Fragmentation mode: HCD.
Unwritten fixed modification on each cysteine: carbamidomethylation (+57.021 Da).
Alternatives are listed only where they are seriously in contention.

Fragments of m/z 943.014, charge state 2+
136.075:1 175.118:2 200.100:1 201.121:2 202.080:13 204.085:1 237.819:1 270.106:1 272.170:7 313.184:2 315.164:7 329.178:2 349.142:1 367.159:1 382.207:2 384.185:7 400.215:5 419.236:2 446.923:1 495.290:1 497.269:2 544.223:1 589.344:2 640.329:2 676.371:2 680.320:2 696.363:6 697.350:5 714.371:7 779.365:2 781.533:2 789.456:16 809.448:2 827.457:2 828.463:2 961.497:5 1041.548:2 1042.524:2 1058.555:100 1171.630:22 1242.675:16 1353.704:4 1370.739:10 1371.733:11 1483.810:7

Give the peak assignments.
175.118	y1
272.170	y2
419.236	y3
589.344	y5
676.371	y6
789.456	y7
961.497	y9
1058.555	y10
1171.630	y11
1242.675	y12
1370.739	y13
1483.810	y14
202.080	b2
315.164	b3
714.371	b7
827.457	b8
1353.704	b14
384.185	b4-H2O
497.269	b5-H2O
696.363	b7-H2O
697.350	b7-NH3
809.448	b8-H2O
200.100	int QA
201.121	int LS
270.106	int PGD
313.184	int LQA
329.178	int SLQ
400.215	int SLQA
1371.733	y13 13C

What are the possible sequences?
SNLSLQALPGDLSGLFPR
Est. probability: 99%
Could also be: none

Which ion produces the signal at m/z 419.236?
Identity of m/z 419.236: y3 - the last 3 residues (FPR), charge 1+.

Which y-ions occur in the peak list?
y1, y2, y3, y5, y6, y7, y9, y10, y11, y12, y13 and y14.